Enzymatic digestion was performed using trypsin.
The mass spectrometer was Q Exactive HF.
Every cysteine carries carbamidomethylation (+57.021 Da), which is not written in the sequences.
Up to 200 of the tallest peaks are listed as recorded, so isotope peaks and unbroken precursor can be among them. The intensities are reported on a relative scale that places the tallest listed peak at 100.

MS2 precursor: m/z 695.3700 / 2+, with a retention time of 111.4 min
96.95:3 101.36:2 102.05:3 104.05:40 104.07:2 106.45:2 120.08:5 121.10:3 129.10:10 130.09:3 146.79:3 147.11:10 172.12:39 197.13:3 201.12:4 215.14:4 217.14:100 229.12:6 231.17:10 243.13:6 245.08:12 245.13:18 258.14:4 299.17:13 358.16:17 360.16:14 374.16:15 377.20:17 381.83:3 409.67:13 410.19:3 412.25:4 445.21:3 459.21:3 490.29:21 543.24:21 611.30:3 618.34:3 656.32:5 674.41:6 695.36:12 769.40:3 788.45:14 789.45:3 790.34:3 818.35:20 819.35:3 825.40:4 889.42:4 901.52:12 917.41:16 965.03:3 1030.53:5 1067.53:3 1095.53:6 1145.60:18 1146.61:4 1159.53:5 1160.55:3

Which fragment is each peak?
imm(E) 102.05 | imm(M) 104.05 | y(1)-H2O+ 129.10 | y(1)-NH3+ 130.09 | y(1)+ 147.11 | int(LT-H2O) 197.13 | int(LD-CO) 201.12 | int(LT) 215.14 | a(2)+ 217.14 | int(LD) 229.12 | int(EL) 243.13 | int(DE) 245.08 | b(2)+ 245.13 | y(2)-H2O+ 258.14 | int(LNA) 299.17 | int(LDE) 358.16 | b(3)+ 360.16 | y(3)+ 377.20 | int(LNAI) 412.25 | y(4)+ 490.29 | y(6)+ 674.41 | p++ 695.36 | y(7)+ 788.45 | y(7)+ isotope 789.45 | y(8)+ 901.52 | y(10)+ 1145.60 | y(10)+ isotope 1146.61

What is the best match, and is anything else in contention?
MLDELNAILTEK
Posterior probability: 99%
Other candidates: none in contention

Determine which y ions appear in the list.
y1, y3, y4, y6, y7, y8 and y10.

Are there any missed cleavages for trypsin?
No site was missed.